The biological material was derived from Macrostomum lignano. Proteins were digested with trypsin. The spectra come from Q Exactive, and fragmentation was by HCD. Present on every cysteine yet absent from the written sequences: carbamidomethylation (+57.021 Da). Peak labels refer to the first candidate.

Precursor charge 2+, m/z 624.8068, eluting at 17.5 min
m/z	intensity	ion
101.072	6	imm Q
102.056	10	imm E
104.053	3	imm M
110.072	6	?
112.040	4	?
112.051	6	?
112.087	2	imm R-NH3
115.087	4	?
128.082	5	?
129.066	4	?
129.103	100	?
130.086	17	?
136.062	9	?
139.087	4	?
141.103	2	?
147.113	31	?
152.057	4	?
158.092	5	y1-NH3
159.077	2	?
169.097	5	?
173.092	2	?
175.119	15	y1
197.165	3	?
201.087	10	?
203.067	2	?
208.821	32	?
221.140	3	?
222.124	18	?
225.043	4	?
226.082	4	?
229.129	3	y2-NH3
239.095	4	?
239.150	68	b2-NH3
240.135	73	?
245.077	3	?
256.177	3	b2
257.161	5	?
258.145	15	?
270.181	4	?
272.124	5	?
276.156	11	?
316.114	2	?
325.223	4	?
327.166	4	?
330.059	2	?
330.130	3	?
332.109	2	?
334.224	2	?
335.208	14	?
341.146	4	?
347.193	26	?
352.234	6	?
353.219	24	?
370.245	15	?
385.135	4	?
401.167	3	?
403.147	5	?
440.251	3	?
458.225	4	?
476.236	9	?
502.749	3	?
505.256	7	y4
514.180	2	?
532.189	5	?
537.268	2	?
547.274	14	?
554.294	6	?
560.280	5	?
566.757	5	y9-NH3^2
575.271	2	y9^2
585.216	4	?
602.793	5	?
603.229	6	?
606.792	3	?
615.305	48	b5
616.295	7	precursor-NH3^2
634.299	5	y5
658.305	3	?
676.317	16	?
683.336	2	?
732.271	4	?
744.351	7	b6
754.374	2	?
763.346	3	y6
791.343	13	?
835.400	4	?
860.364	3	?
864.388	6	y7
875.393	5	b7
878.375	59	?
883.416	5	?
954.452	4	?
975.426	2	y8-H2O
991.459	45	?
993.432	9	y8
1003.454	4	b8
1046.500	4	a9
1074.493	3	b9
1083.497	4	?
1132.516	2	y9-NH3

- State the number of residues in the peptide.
  A total of 10 residues.

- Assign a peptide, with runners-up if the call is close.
  VRETEEMQAR (99%)
Likely also present: QKISDEAEAEK [z=2] - y1 = 147.113, b2 = 257.161, y2 = 276.156, y3 = 347.193, b3 = 370.245, y4 = 476.236, y5 = 547.274, y6 = 676.317, y7 = 791.343, y8 = 878.375, y9 = 991.459